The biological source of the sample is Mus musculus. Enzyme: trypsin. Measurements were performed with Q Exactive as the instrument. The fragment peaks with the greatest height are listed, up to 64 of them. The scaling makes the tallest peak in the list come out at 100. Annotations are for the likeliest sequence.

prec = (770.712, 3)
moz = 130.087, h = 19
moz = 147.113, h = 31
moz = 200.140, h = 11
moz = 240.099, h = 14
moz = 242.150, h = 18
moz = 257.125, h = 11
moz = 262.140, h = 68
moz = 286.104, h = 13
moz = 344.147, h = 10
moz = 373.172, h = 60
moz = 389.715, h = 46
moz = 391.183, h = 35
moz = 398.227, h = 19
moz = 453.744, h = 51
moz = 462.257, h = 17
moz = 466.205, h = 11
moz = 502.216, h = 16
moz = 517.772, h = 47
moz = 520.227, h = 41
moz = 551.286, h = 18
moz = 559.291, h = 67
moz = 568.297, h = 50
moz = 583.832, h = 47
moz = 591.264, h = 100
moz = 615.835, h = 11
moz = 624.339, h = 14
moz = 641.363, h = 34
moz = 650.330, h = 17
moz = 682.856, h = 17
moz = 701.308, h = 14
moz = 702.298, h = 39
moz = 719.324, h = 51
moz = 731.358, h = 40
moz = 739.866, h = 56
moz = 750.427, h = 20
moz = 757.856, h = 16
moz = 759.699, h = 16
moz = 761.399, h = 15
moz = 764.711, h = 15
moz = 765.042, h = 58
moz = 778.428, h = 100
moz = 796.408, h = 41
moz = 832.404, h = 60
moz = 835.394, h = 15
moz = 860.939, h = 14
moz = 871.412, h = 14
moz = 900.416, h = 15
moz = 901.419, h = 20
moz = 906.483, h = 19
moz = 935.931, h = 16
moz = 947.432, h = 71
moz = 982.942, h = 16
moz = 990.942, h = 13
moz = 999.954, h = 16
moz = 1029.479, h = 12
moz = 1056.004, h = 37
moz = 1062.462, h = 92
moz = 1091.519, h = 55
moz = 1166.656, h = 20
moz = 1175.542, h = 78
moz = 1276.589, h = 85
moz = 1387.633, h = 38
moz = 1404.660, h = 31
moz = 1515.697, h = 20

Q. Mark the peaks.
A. 130.09 y1-NH3, 147.11 y1, 200.14 b2, 242.15 int LQ, 257.13 int QQ, 262.14 y2, 344.15 int LDD, 373.17 y3-H2O, 389.72 b7++, 391.18 y3, 453.74 b8++, 466.21 int QEAH, 502.22 y4-H2O, 517.77 b9++, 520.23 y4, 559.29 b10-H2O++, 568.30 b10++, 591.26 y5, 615.84 b11-H2O++, 624.34 b6-NH3, 641.36 b6, 701.31 y6-H2O, 702.30 y6-NH3, 719.32 y6, 731.36 b13-NH3++, 739.87 b13++, 750.43 a7, 757.86 y13-H2O++, 761.40 b7-NH3, 764.71 precursor-H2O+++, 765.04 precursor-NH3+++, 778.43 b7, 796.41 b14++, 832.40 y7, 835.39 y14++, 906.48 b8, 947.43 y8, 990.94 y17-NH3++, 1056.00 y18++, 1062.46 y9, 1091.52 y19++, 1175.54 y10, 1276.59 y11, 1387.63 y12-NH3, 1404.66 y12, 1515.70 y13-NH3

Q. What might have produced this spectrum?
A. KALQEAHQQTLDDLQAEEDK
Confidence: 99%